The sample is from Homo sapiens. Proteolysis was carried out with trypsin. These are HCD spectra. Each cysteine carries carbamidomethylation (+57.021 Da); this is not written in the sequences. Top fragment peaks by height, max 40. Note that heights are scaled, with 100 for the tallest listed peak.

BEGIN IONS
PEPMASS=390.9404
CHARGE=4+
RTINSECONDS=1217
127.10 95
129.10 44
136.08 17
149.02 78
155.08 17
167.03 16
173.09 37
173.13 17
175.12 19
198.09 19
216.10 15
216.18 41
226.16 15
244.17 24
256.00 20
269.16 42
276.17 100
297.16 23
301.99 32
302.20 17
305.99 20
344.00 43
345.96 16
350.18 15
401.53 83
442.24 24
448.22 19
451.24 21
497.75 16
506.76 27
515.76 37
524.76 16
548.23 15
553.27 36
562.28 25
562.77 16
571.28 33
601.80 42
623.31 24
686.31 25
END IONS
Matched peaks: y1 175.12, y6 686.31, y9++ 524.76, y9+++ 350.18, y10++ 553.27, y11++ 601.80, y11+++ 401.53, a2 173.09
Shortlist:
1. AEGTPGPHKMEHGGR [90%]
Modifications: none
Formula: C64H101N23O21S
Explained intensity: 22%
Backbone bonds with an ion: 5 of 14
Residues whose order the peaks leave open: A1-T4, P7-K9, M10-G14